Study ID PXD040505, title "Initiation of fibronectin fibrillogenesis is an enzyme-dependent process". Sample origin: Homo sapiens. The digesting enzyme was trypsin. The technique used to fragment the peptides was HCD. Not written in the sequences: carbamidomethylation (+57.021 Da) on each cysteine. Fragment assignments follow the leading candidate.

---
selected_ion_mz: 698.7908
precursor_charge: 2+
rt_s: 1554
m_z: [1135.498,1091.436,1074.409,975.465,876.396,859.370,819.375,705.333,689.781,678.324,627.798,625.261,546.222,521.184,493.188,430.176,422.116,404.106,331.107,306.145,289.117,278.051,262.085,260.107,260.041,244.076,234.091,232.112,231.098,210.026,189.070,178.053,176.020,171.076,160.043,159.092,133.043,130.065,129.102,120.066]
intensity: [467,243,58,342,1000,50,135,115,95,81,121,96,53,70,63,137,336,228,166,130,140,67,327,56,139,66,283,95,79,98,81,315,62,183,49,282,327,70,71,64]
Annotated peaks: 120.066 y(1) +T | 306.145 y(2) +W | 705.333 y(6) | 819.375 y(7) +N | 876.396 y(8) +G | 975.465 y(9) +V | 1135.498 y(10) +C | 262.085 b(2) +CT | 422.116 b(3) +C | 521.184 b(4) +V | 1091.436 b(10) | 546.222 b(10)^2 | 859.370 y(8)-NH3 | 244.076 b(2)-H2O | 404.106 b(3)-H2O | 1074.409 b(10)-NH3 | 133.043 a(1) | 234.091 a(2) | 493.188 a(4) | 689.781 precursor-H2O^2 | 232.112 CV-CO internal | 260.107 CV internal | 159.092 Imm-W
Peptide call: CTCVGNGRGEWT (prob. 0.99)
Mods: only the fixed ones; Matched intensity: 71%; Bond coverage: 7 of 11; Protein match: Fibronectin (FN1, P02751); Taxon: Homo sapiens